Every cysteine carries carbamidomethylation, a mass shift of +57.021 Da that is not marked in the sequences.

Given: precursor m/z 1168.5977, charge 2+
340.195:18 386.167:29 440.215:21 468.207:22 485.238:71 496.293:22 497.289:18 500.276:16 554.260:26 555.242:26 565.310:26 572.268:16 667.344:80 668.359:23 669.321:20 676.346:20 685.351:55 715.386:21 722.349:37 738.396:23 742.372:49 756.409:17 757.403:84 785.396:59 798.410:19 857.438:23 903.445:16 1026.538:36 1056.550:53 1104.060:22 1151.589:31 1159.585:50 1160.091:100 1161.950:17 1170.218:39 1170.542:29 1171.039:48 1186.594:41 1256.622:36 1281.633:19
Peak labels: 340.195 (y3), 496.293 (y5), 757.403 (y7), 1056.550 (y10), 1256.622 (y12), 386.167 (b3), 485.238 (b4), 572.268 (b5), 685.351 (b6), 742.372 (b7), 1151.589 (b11), 676.346 (y13-H2O++), 468.207 (b4-NH3), 554.260 (b5-H2O), 555.242 (b5-NH3), 667.344 (b6-H2O), 1159.585 (p-H2O++), 1160.091 (p-NH3++)
Suggested sequence: QEQVSLGPQIAEGELNFGVAHI
Confidence: near certain
Mods: none | Molecular formula: C103H162N28O34 | Calculated mass: 2335.1808 Da | Error: +0.0 ppm | Intensity explained: 57% | Backbone bonds with an ion: 11 of 21 | Precursor neutral mass: 2335.181 Da | Cleavage: one end was not made by the enzyme | Order not shown by the fragments: Q1-Q3, P8-I10, G13-L15, N16-F17, G18-V19, A20-I22

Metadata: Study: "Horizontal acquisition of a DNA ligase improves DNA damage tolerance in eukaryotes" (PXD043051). Sample species: Adineta vaga. Peptides were generated by digestion with trypsin. The data come from timsTOF Pro.